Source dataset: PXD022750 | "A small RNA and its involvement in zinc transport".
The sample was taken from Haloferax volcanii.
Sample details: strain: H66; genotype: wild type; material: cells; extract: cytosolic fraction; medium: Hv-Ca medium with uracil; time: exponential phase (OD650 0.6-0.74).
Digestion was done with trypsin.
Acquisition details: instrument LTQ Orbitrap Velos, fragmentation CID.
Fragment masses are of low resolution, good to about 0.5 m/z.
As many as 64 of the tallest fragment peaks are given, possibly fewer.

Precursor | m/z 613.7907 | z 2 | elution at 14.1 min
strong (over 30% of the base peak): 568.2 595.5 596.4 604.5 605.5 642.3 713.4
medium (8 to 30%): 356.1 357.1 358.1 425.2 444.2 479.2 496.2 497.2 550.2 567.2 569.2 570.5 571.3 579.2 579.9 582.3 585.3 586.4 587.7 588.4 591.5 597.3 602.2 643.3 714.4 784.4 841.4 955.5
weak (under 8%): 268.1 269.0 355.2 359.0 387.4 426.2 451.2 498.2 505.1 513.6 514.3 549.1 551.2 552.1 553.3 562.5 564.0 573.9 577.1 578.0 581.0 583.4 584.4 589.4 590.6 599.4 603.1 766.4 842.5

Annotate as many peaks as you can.
- y3 +PDR, 387.4
- y4 +G, 444.2
- y6 +PT, 642.3
- y7 +A, 713.4
- y8 +A, 784.4
- y9 +G, 841.4
- y10 +N, 955.5
- b6, 514.3
- b7 +A, 585.3
- b5-H2O, 425.2
- b6-H2O, 496.2
- b7-H2O, 567.2
- b7-NH3, 568.2
- p-H2O++, 604.5
- b7-NH3 iso1, 569.2
- y6 iso1, 643.3
- y7 iso1, 714.4
- y9 iso1, 842.5

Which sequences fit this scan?
- EAANGAAPTGPDR (very strong)